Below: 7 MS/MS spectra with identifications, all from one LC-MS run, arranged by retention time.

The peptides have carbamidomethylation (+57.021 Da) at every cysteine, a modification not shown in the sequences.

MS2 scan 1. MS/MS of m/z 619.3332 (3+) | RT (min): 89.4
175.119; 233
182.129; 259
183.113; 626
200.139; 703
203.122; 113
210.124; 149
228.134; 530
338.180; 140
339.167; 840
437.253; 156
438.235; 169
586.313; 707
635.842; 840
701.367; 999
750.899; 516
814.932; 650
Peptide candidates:
1) QVQVMVSGPGAGRETAIR (90%)
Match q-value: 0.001
Fragment matches: y1 = 175.12; a2 = 200.14; b2-18 = 210.12; b2 = 228.13; b3-18 = 338.18; b3-17 = 339.17; y8^2 = 437.25; b4-17 = 438.24; y13^2 = 635.84; y14^2 = 701.37; y15^2 = 750.90; y16^2 = 814.93

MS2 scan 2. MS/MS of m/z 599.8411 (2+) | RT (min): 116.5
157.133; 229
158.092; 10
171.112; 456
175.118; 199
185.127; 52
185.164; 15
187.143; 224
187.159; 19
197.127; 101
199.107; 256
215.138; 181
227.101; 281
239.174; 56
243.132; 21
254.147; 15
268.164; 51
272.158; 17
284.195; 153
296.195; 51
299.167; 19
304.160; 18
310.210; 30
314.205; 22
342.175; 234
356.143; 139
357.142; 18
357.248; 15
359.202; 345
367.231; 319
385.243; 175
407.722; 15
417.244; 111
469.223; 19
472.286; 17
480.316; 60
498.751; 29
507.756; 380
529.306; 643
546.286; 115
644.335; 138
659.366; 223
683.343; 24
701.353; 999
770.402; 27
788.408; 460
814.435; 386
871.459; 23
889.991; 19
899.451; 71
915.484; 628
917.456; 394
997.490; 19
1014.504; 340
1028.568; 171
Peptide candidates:
1) AVITIGDGIPSR (99%)
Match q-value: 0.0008
Fragment matches: y1-17 = 158.09; b2 = 171.11; y1 = 175.12; int. IT-28 = 187.14; int. IT-18 = 197.13; int. IT = 215.14; int. TIG-18 = 254.15; int. GIP = 268.16; int. TIG = 272.16; b3 = 284.20; int. VIT-18 = 296.20; int. VIT = 314.21; y3-17 = 342.18; a4 = 357.25; y3 = 359.20; b4-18 = 367.23; b4 = 385.24; y8^2 = 407.72; y4 = 472.29; b5-18 = 480.32; y5 = 529.31; y6 = 644.34; y7-18 = 683.34; y7 = 701.35; y8 = 814.44; y9 = 915.48; y10 = 1028.57

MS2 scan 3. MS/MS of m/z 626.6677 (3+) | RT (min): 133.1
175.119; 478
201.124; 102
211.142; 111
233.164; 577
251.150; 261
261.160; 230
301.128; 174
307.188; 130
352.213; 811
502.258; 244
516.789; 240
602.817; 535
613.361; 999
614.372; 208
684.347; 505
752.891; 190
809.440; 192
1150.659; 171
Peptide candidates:
1) LFLHYGDLTDGTTLRR (90%)
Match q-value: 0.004
Fragment matches: y1 = 175.12; a2 = 233.16; int. LH = 251.15; b2 = 261.16; int. HY = 301.13; y6^2 = 352.21; y13^3 = 502.26; y9^2 = 516.79; y11^2 = 602.82; y12^2 = 684.35

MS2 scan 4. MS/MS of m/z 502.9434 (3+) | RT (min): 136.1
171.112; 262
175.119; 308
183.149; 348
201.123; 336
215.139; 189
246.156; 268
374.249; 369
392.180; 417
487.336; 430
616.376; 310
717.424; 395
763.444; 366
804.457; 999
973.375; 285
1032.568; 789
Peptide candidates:
1) TPLYDLSTELKAR (98%)
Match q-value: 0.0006
Fragment matches: a2 = 171.11; y1 = 175.12; int. LS = 201.12; y2 = 246.16; y3 = 374.25; int. LYD = 392.18; y4 = 487.34; y5 = 616.38; y6 = 717.42; y7 = 804.46; y9 = 1032.57

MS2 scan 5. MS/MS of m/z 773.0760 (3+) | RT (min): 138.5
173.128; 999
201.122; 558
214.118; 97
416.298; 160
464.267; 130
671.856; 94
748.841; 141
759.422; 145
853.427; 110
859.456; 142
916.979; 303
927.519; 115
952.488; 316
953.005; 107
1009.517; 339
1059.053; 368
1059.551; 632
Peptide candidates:
1) SIVNADAEARYLSPGELDRIK (90%)
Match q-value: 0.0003
Fragment matches: a2 = 173.13; b2 = 201.12; int. VN = 214.12; y3 = 416.30; y8^2 = 464.27; y13^2 = 759.42; y15^2 = 859.46; y16^2 = 916.98; y8 = 927.52; y17^2 = 952.49; y18^2 = 1009.52; y19^2 = 1059.05; y19^2 13C = 1059.55

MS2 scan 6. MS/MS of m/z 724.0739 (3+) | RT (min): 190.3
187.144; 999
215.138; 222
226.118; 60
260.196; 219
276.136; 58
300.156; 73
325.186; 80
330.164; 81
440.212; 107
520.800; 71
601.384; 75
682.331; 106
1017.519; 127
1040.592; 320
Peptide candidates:
1) TIDALM[Oxidation]KLDLPAGVDIEVKL (90%)
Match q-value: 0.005
Fragment matches: a2 = 187.14; b2 = 215.14; int. PAG = 226.12; y2 = 260.20; int. M[Oxidation]K = 276.14; int. IDA = 300.16; int. PAGV = 325.19; b3 = 330.16; int. PAGVD = 440.21; y10^2 = 520.80; y5 = 601.38; b9 = 1017.52; y10 = 1040.59

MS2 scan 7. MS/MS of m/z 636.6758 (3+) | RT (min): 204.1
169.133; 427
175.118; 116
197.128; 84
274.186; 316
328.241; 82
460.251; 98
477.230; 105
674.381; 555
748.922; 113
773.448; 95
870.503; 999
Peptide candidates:
1) FTIDVSDFIPVTLGEVR (90%)
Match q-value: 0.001
Fragment matches: int. PV-28 = 169.13; y1 = 175.12; int. PV = 197.13; y2 = 274.19; y4 = 460.25; b4 = 477.23; y6 = 674.38; y7 = 773.45; y8 = 870.50

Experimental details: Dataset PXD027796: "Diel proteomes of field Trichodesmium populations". The sample: organism: Trichodesmium; material: colonies of mixed morphology; setting: open ocean surface, subtropical Atlantic; extract: SDS protein extract, tryptic digest. Enzymatic digestion was performed using trypsin. The peptides were measured on Q Exactive HF.